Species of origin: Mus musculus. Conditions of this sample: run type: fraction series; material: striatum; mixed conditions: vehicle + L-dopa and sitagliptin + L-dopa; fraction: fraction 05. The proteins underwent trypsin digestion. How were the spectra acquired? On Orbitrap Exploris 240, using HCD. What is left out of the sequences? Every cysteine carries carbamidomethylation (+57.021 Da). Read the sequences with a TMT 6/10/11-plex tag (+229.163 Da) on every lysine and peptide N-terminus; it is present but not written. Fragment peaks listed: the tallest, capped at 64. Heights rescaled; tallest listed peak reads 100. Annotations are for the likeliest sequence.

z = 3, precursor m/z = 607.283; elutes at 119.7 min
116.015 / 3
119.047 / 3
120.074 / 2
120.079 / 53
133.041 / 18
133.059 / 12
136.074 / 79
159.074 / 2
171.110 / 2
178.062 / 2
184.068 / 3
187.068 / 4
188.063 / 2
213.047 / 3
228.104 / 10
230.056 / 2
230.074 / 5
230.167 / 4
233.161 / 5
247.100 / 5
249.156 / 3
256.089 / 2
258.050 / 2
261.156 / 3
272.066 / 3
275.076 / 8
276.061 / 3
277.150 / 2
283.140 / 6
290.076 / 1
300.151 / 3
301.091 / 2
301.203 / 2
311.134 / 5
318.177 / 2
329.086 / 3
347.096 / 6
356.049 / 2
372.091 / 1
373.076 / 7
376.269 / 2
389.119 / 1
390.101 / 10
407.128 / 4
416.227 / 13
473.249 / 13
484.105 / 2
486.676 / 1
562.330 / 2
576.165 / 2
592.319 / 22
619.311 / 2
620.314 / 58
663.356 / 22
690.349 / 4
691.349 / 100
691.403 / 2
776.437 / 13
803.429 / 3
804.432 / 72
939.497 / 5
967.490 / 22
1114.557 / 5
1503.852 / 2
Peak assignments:
- y1, 133.06
- y2, 247.10
- y3, 407.13
- b1, 301.20
- b2, 416.23
- b3, 473.25
- b4, 620.31
- b5, 691.35
- b6, 804.43
- b7, 967.49
- b8, 1114.56
- y2-NH3, 230.07
- y3-H2O, 389.12
- y3-NH3, 390.10
- y5-NH3, 576.17
- a4, 592.32
- a5, 663.36
- a6, 776.44
- a7, 939.50
- internal GE-CO, 159.07
- internal LG, 171.11
- internal GE, 187.07
- internal FL-CO, 233.16
- internal LY-CO, 249.16
- internal FL, 261.16
- internal EC-H2O, 272.07
- internal CN, 275.08
- internal LY, 277.15
- internal YF-CO, 283.14
- internal EC, 290.08
- internal LGE, 300.15
- internal YF, 311.13
- internal FLG, 318.18
- internal GEC-H2O, 329.09
- internal GEC, 347.10
- immonium F, 120.08
- immonium C(cam), 133.04
- immonium Y, 136.07
- whole tag, 230.17
Proposed sequence: ADGFALYFLGECNN [99%]
Modified residues: only the fixed ones | Chemical formula: C79[13C]4H119N18[15N]O25S | Matched intensity: 90% | Bond coverage: 11 of 13 | Observed mass: 1818.827 Da | Cleavage: one end was not made by the enzyme | Order not shown by the fragments: L9-E11